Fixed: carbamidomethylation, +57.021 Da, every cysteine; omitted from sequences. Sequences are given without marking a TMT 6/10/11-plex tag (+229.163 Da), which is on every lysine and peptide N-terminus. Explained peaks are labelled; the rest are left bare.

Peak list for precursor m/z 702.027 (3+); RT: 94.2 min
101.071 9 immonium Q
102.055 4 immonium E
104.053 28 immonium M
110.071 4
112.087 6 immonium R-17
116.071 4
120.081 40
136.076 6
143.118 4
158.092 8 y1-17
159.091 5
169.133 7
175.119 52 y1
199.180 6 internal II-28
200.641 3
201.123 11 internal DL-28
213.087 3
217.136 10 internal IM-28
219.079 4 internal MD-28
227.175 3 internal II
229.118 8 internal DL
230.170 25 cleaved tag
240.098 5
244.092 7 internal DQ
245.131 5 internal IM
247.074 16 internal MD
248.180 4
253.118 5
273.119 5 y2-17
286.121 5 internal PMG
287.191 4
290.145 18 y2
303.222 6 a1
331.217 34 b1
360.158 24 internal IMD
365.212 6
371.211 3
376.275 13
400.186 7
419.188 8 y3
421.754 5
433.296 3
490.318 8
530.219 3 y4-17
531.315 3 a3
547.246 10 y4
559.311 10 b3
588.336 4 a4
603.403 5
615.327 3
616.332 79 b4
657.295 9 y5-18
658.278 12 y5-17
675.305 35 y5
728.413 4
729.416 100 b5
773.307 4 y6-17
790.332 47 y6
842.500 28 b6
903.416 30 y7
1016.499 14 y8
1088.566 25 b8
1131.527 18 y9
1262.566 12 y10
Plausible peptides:
1. TPMGIIMDLLDQQEDR 99%
Modifications: only the fixed ones | Chemical formula: C86[13C]4H151N22[15N]O30S2 | Matched intensity: 83% | Bond coverage: 14 of 15 | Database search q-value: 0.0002 | Observed mass: 2103.059 Da

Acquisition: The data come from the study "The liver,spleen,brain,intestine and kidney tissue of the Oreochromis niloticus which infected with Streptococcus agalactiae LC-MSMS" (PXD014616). Derived from Oreochromis niloticus niloticus. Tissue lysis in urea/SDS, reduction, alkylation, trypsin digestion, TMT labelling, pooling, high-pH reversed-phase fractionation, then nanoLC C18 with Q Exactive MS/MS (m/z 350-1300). The sample: fraction: 10. The proteins had been digested by trypsin. The instrument was Q Exactive, and the fragmentation method was HCD.